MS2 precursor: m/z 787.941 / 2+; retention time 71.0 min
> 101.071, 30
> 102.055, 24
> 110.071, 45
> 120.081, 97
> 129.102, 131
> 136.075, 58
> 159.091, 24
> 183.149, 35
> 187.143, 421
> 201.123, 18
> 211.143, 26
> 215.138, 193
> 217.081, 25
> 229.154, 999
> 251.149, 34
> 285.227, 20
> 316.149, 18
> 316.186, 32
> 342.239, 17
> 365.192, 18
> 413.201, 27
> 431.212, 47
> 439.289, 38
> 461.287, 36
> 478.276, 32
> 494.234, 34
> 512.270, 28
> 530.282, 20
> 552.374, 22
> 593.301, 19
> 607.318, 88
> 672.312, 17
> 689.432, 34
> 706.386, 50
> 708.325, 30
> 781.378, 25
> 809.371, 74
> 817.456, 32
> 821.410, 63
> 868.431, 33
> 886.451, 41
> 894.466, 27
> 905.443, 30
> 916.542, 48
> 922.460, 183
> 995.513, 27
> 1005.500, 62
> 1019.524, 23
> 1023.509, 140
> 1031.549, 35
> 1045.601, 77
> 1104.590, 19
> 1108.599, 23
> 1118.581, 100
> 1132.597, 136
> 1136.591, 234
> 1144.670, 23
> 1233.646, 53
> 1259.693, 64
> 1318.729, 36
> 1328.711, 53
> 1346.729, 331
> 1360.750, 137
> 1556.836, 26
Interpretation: TLTDVENLHLPLPL
ID confidence: almost certain, 99%
Elemental formula: C72H119N17O22
Calculated monoisotopic mass: 1573.8716 Da
Matched intensity: 73%
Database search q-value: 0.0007
Protein match: Beta-casein (CSN2, P02666)
Position in protein: 141-154
Protein's organism: Bos taurus
Neutral mass: 1573.867 Da
Interpreted peaks:
102.055 → E immonium
110.071 → H immonium
187.143 → a2
211.143 → y2-H2O
215.138 → b2
217.081 → int. TD
229.154 → y2
251.149 → int. LH
316.149 → int. TDV
316.186 → b3
342.239 → y3
365.192 → int. NLH
413.201 → b4-H2O
431.212 → b4
439.289 → y4
461.287 → int. LHLP
478.276 → int. NLHL
494.234 → int. ENLH
512.270 → b5-H2O
530.282 → b5
552.374 → y5
689.432 → y6
868.431 → b8-H2O
886.451 → b8
995.513 → a9
1005.500 → b9-H2O
1023.509 → b9
1045.601 → y9
1108.599 → a10
1118.581 → b10-H2O
1136.591 → b10
1144.670 → y10
1233.646 → b11
1259.693 → y11
1318.729 → a12
1328.711 → b12-H2O
1346.729 → b12
1360.750 → y12

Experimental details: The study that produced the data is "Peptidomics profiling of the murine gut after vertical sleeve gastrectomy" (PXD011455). The origin of the sample is Mus musculus. Recorded for this sample: extract: 80% acetonitrile supernatant, HLB solid phase extraction, reduced and alkylated peptides. No protease step here; the peptides were measured undigested. For these measurements the instrument was Q Exactive.